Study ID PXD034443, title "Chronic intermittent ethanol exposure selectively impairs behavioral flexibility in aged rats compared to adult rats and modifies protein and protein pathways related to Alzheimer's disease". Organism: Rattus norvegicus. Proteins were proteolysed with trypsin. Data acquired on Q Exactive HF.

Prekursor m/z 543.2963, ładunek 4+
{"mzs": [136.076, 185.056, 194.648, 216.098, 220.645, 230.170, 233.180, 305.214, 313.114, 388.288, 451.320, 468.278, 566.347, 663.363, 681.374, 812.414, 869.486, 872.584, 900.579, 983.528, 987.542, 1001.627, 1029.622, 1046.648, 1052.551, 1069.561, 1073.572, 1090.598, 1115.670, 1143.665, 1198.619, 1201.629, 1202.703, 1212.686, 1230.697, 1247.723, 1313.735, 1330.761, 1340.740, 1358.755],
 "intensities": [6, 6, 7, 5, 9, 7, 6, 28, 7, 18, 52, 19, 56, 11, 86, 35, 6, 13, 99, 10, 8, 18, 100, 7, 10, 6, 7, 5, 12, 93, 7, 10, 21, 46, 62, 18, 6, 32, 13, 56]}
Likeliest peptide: [TMTpro]-YK[TMTpro]ENSQMDDK[TMTpro]
Certainty: 99%
Other possibilities: n/a
Elemental formula: C75[13C]21H155N17[15N]6O30S
Monoisotopic mass: 2169.1558 Da
Mass error: +0.2 ppm
Bonds covered: 9 of 9
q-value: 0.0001
Neutral mass: 2169.156 Da
Residues whose order the peaks leave open: none
Fragment matches:
* 136.076 = Imm-Y
* 216.098 = internal-SQ
* 305.214 = tag ion
* 451.320 = y1
* 468.278 = b1
* 566.347 = y2
* 663.363 = y3-H2O
* 681.374 = y3
* 812.414 = y4
* 872.584 = a2
* 900.579 = b2
* 1001.627 = a3
* 1029.622 = b3
* 1115.670 = a4
* 1143.665 = b4
* 1202.703 = a5
* 1212.686 = b5-H2O
* 1230.697 = b5
* 1330.761 = a6
* 1340.740 = b6-H2O
* 1358.755 = b6